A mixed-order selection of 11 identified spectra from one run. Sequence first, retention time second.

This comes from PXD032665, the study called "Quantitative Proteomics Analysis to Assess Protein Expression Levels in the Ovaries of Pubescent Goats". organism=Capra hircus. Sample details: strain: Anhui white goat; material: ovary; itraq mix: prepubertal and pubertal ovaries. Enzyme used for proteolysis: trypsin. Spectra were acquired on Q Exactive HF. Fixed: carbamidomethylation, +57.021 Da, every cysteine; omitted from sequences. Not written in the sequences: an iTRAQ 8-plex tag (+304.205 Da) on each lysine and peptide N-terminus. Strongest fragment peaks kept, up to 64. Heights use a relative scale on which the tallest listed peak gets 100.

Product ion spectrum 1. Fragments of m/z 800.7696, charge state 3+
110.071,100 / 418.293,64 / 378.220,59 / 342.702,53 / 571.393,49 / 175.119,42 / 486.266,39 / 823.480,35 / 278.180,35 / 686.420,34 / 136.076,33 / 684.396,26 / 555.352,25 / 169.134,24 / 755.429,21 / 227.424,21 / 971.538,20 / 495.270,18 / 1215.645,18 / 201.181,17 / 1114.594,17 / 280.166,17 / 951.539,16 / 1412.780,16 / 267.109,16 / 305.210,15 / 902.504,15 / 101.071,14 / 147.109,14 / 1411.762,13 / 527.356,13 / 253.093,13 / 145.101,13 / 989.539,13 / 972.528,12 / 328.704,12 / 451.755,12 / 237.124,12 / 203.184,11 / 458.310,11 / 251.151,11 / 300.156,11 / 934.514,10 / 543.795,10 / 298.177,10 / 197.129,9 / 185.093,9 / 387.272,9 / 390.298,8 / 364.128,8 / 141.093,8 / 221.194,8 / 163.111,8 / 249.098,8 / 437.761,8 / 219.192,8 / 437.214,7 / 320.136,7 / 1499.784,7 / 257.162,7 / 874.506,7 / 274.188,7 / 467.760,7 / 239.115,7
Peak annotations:
- 101.071: immonium Q
- 110.071: immonium H
- 136.076: immonium Y
- 169.134: int PV-28
- 175.119: y1
- 185.093: int SP
- 197.129: int PV
- 239.115: int HE-28
- 249.098: int HE-18
- 253.093: int HD
- 257.162: y2-17
- 267.109: int HE
- 274.188: y2
- 278.180: b2(2+)
- 280.166: int PVT-18
- 298.177: int PVT
- 300.156: int DLA
- 305.210: tag ion
- 342.702: b3(2+)
- 378.220: b4(2+)
- 387.272: y3
- 390.298: a1
- 418.293: b1
- 437.214: int HDLA
- 451.755: b5(2+)
- 458.310: y4
- 467.760: y8-17(2+)
- 486.266: b6-18(2+)
- 495.270: b6(2+)
- 527.356: a2
- 543.795: b7(2+)
- 555.352: b2
- 571.393: y5
- 684.396: b3
- 686.420: y6
- 755.429: b4
- 823.480: y7
- 874.506: a5
- 902.504: b5
- 934.514: y8-17
- 951.539: y8
- 971.538: b6-18
- 989.539: b6
- 1114.594: y9
- 1215.645: y10
- 1411.762: y12
Hits:
- LHEAFSPVTYQHDLALVR - confident
Elution time: 45.7 minutes

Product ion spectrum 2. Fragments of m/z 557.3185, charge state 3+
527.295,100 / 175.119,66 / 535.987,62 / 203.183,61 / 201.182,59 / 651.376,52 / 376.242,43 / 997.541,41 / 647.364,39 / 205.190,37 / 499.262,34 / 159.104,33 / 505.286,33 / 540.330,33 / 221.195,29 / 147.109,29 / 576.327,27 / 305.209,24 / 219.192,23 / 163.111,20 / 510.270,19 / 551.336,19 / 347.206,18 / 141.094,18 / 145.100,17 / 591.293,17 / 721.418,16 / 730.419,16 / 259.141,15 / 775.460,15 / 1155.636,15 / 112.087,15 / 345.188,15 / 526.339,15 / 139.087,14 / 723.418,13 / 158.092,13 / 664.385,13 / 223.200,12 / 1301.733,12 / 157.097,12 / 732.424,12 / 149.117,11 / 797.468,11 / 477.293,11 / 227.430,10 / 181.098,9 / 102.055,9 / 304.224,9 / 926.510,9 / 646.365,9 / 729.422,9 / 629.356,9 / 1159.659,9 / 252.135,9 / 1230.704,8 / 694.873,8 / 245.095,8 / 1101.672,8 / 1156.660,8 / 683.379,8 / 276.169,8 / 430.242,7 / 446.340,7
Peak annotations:
- 102.055: immonium E
- 112.087: immonium R-17
- 158.092: y1-17
- 175.119: y1
- 259.141: y2-17
- 276.169: y2
- 305.209: tag ion
- 347.206: y3
- 376.242: b1
- 430.242: y4-64
- 477.293: a2
- 505.286: b2
- 527.295: y5-64
- 535.987: p-64(3+)
- 540.330: b5(2+)
- 576.327: b3
- 591.293: y5
- 629.356: b4-18
- 647.364: b4
- 1101.672: y8-64
- 1230.704: y9-64
Hits:
- AEAAKPM(+15.99)ATR - confident
Elution time: 21.4 minutes

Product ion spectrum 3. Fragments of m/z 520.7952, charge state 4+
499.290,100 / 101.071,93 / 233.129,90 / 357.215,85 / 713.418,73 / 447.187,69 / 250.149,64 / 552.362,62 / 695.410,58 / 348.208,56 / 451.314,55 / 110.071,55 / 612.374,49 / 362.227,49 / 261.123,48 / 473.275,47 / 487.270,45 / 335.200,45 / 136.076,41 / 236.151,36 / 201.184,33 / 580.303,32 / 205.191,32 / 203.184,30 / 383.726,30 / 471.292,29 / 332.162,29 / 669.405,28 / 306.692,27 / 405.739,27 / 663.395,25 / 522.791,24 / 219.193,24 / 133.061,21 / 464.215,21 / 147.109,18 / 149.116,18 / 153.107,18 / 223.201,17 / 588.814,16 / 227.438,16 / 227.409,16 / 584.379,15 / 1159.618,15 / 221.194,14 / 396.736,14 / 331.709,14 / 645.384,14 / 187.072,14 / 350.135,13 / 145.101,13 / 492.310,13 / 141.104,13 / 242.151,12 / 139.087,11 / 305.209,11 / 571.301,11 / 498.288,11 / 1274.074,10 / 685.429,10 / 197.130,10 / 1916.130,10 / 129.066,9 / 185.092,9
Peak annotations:
- 101.071: immonium Q
- 110.071: immonium H
- 136.076: immonium Y
- 187.072: int AD
- 233.129: int PY-28
- 250.149: b2(2+)
- 261.123: int PY
- 305.209: tag ion
- 306.692: b3(2+)
- 331.709: y3-18(2+)
- 348.208: b4-18(2+)
- 350.135: int YAD
- 357.215: b4(2+)
- 362.227: b1
- 396.736: b5-18(2+)
- 405.739: b5(2+)
- 447.187: int PYAD
- 451.314: y1
- 471.292: a2
- 487.270: b6(2+)
- 499.290: b2
- 522.791: b7(2+)
- 552.362: y2
- 571.301: b8-18(2+)
- 580.303: b8(2+)
- 584.379: a3
- 612.374: b3
- 663.395: y3-17
- 685.429: a4
- 695.410: b4-18
- 713.418: b4
Hits:
- GHLTPYADQLQTK - confident
Elution time: 33.4 minutes

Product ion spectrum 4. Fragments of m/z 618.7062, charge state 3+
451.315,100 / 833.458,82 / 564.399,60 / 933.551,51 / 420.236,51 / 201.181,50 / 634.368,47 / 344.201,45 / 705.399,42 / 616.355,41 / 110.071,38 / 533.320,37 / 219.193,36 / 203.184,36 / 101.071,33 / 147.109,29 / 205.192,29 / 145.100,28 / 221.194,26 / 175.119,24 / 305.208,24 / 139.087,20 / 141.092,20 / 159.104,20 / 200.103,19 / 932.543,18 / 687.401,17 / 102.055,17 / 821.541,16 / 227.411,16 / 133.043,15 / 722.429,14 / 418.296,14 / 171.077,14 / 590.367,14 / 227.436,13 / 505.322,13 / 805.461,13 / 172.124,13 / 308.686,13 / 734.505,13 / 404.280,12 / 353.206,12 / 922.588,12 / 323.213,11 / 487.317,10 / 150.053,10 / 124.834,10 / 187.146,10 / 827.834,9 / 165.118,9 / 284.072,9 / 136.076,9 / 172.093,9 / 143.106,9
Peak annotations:
- 101.071: immonium Q
- 200.103: int AQ
- 420.236: b1
- 451.315: y1
- 505.322: a2
- 533.320: b2
- 564.399: y2
- 616.355: b3-18
- 634.368: b3
- 687.401: b4-18
- 705.399: b4
- 734.505: y4
- 821.541: y5
- 833.458: b5
- 922.588: y6
- 932.543: b6
Hits:
- DLTAQVTSGLLK - confident
Elution time: 46.7 minutes

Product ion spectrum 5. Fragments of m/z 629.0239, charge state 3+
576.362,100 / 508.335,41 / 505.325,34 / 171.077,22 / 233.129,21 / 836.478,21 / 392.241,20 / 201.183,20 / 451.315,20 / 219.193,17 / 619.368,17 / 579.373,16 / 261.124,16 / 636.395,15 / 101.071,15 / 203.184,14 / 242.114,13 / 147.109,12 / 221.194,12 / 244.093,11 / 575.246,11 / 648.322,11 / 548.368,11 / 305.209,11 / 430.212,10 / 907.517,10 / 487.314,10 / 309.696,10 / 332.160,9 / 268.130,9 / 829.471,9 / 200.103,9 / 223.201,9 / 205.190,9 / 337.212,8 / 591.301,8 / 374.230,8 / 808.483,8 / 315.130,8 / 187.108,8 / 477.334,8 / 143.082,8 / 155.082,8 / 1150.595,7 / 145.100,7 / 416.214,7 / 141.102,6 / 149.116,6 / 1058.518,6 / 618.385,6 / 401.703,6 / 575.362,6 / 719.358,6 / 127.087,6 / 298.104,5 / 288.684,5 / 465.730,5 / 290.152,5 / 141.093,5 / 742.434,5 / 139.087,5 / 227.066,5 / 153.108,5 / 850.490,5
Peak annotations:
- 101.071: immonium Q
- 200.103: int AQ
- 233.129: int PY-28
- 244.093: int QD
- 261.124: int PY
- 305.209: tag ion
- 315.130: int AQD
- 332.160: int APY
- 392.241: b1
- 451.315: y1
- 477.334: a2
- 487.314: b2-18
- 505.325: b2
- 508.335: y2
- 548.368: a3
- 575.246: int PYAQD
- 576.362: b3
- 618.385: y3-18
- 619.368: y3-17
- 636.395: y3
- 808.483: a5
- 836.478: b5
- 850.490: y5
- 907.517: b6
- 1150.595: b8
Hits:
- SLAPYAQDVQGK - confident
Elution time: 36.4 minutes

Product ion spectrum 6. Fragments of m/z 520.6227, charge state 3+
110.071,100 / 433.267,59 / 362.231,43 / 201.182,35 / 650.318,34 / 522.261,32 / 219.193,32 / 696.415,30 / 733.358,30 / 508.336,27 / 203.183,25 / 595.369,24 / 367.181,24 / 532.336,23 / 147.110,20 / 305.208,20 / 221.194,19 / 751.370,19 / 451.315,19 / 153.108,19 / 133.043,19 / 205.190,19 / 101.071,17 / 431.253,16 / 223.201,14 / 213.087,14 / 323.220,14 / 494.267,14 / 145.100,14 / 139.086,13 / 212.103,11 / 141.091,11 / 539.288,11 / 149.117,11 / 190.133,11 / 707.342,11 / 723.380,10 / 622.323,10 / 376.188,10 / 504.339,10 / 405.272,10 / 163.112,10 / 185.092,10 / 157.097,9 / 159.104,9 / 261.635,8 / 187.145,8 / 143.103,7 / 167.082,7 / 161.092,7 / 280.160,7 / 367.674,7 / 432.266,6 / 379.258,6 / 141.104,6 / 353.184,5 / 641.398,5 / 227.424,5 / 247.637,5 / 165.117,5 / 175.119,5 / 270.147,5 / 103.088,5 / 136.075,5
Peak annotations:
- 101.071: immonium Q
- 133.043: immonium C(cam)
- 305.208: tag ion
- 362.231: b1
- 451.315: y1
- 494.267: a2
- 508.336: y2
- 522.261: b2
- 595.369: y3
- 622.323: a3
- 650.318: b3
- 696.415: y4
- 733.358: b4-18
- 751.370: b4
Hits:
- GCQTITSGK - confident
Elution time: 24.4 minutes

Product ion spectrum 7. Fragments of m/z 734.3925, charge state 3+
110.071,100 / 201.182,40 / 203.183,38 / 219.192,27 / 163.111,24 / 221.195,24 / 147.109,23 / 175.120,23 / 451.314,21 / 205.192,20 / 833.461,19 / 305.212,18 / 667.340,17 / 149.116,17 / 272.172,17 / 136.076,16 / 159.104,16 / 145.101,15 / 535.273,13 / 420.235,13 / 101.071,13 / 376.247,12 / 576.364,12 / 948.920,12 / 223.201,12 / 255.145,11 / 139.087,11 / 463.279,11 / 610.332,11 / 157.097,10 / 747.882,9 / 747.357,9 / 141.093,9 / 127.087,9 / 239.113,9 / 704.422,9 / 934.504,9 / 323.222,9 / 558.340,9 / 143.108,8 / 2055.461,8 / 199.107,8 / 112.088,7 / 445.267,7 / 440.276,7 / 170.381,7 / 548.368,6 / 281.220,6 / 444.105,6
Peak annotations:
- 101.071: immonium Q
- 110.071: immonium H
- 305.212: tag ion
- 376.247: b1
- 445.267: b2-18
- 451.314: y1
- 463.279: b2
- 548.368: a3
- 576.364: b3
- 667.340: b9(2+)
- 704.422: b4
- 833.461: b5
- 934.504: b6
Hits:
- ASLQETHFDSTQTK - confident
Elution time: 29.8 minutes

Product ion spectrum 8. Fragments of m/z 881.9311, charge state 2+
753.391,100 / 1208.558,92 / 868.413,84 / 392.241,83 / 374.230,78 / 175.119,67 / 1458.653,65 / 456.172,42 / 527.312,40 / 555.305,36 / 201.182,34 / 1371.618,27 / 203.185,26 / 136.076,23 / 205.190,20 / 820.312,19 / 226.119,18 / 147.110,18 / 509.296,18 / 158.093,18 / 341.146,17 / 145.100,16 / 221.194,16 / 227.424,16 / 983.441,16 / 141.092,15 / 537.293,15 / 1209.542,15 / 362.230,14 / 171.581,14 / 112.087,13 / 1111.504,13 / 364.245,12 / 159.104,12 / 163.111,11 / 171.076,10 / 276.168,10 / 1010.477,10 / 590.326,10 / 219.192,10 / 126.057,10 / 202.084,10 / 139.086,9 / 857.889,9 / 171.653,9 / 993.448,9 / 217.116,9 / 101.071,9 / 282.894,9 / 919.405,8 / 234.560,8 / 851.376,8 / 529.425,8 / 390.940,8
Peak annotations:
- 101.071: immonium Q
- 112.087: immonium R-17
- 136.076: immonium Y
- 158.093: y1-17
- 175.119: y1
- 202.084: int SN
- 226.119: int PQ
- 276.168: y2
- 341.146: int PQD
- 364.245: a1
- 392.241: b1
- 456.172: int PQDD
- 527.312: a2
- 537.293: b2-18
- 555.305: b2
- 590.326: y5
- 753.391: y6
- 868.413: y7
- 983.441: y8
- 993.448: b6-17
- 1010.477: b6
- 1111.504: y9
- 1208.558: y10
- 1371.618: y11
Hits:
- SYPQDDYSNLTR - confident
Elution time: 32.2 minutes

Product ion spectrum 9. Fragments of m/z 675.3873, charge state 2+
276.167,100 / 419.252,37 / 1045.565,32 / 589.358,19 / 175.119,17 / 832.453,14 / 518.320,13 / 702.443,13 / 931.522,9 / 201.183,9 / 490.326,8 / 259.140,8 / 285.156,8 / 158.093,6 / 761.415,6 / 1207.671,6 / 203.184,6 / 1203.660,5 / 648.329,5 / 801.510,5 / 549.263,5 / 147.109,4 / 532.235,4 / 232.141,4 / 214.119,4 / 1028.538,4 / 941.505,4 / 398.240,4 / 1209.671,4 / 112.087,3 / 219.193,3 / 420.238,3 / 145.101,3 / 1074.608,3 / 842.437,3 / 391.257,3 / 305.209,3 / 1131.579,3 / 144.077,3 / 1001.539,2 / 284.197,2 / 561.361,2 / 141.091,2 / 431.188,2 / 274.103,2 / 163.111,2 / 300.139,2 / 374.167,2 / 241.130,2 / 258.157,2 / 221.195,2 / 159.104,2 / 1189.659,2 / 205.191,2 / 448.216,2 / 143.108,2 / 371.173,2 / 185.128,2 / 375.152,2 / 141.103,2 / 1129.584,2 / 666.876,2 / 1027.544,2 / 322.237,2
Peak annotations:
- 112.087: immonium R-17
- 158.093: y1-17
- 175.119: y1
- 185.128: int AL
- 258.157: y2-18
- 259.140: y2-17
- 274.103: int TGD
- 276.167: y2
- 284.197: int VAL
- 374.167: y3-17
- 375.152: int TGDT
- 391.257: a1
- 419.252: b1
- 431.188: y4-17
- 448.216: y4
- 490.326: a2
- 518.320: b2
- 532.235: y5-17
- 549.263: y5
- 561.361: a3
- 589.358: b3
- 648.329: y6
- 666.876: p-17(2+)
- 702.443: b4
- 761.415: y7
- 801.510: b5
- 832.453: y8
- 931.522: y9
- 1074.608: b8
Hits:
- NVALVTGDTR - confident
Elution time: 32.1 minutes

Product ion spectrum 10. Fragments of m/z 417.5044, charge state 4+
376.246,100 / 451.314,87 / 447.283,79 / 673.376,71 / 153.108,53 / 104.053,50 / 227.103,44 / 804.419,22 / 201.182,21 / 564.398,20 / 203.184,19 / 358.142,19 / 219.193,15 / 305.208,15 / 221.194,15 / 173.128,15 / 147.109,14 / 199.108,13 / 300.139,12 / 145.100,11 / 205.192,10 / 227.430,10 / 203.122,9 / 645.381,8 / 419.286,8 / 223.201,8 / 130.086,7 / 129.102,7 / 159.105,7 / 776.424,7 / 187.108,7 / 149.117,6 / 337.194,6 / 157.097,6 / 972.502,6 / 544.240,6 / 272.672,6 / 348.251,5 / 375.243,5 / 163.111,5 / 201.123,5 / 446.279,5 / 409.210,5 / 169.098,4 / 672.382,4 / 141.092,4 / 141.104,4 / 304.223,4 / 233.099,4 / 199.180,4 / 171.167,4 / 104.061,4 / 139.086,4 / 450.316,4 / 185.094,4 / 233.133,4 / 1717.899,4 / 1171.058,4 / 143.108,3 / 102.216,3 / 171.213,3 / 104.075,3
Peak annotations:
- 104.053: immonium M
- 169.098: int AP
- 173.128: int SL-28
- 187.108: int VS
- 199.108: int PE-28
- 201.123: int SL
- 227.103: int PE
- 305.208: tag ion
- 348.251: a1
- 358.142: int PEM
- 376.246: b1
- 419.286: a2
- 447.283: b2
- 451.314: y1
- 544.240: int PEMVS
- 564.398: y2
- 645.381: a4
- 673.376: b4
- 776.424: a5
- 804.419: b5
- 972.502: b7-18
Hits:
- AAPEMVSLLK - confident
Elution time: 47.7 minutes

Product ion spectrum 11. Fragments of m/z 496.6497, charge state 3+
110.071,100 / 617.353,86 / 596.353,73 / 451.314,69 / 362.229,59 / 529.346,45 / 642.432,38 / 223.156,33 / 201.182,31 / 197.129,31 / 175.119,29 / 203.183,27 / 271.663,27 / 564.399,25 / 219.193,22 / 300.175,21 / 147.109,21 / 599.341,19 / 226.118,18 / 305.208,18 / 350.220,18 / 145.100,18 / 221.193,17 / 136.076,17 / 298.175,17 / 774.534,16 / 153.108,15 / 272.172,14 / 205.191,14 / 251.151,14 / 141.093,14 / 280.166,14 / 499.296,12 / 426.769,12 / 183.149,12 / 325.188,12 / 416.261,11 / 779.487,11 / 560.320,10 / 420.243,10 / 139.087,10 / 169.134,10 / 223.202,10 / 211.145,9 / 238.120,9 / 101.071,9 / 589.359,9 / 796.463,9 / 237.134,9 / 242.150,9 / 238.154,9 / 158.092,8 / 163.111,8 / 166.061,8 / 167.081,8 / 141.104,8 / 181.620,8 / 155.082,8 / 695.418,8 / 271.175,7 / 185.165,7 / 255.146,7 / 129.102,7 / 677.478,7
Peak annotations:
- 305.208: tag ion
- 362.229: b1
- 451.314: y1
- 564.399: y2
- 589.359: a4
- 599.341: b4-18
- 617.353: b4
- 677.478: y3
- 774.534: y4
Hits:
- GPTGPPLIK - confident
Elution time: 36.2 minutes